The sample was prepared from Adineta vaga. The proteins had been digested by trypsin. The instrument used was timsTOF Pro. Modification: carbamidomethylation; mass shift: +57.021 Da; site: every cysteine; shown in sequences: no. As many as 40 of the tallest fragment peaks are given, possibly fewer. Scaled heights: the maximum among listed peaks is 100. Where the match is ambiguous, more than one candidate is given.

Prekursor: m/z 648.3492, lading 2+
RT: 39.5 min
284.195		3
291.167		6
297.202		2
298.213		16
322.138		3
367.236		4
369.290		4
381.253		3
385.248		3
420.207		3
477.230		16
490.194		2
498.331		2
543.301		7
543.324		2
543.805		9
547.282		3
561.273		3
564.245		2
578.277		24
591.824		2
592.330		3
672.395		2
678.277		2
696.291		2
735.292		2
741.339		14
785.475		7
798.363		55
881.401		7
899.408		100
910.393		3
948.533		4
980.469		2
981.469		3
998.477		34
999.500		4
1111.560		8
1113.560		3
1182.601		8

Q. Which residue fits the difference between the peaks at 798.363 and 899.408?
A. Observed 101.045, residue mass 101.048, matched to threonine (T).

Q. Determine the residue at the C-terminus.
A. K, that is, lysine.

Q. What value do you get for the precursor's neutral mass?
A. A neutral mass of 1294.684 Da follows from (m/z − 1.00728) × 2.

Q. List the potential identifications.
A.
- IALVTGYTGESGK, 99%

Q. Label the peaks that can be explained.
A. 284.195 -> internal-ALV, 291.167 -> y(3), 298.213 -> b(3), 322.138 -> internal-TGY, 420.207 -> y(4), 477.230 -> y(5), 498.331 -> b(5), 547.282 -> y(11)-H2O^2, 578.277 -> y(6), 741.339 -> y(7), 798.363 -> y(8), 881.401 -> y(9)-H2O, 899.408 -> y(9), 980.469 -> y(10)-H2O, 981.469 -> y(10)-H2O iso1, 998.477 -> y(10), 1111.560 -> y(11), 1182.601 -> y(12)

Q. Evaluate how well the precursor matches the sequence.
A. The computed m/z is 648.3457; the error is therefore +5.4 ppm.

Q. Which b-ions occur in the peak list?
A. b3 and b5.

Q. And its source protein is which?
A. Protein HTATIP2 (JYZ213_LOCUS4883, A0A813SBS8, Adineta steineri), residues 6 to 18; it is shared, with other genes numbering 7.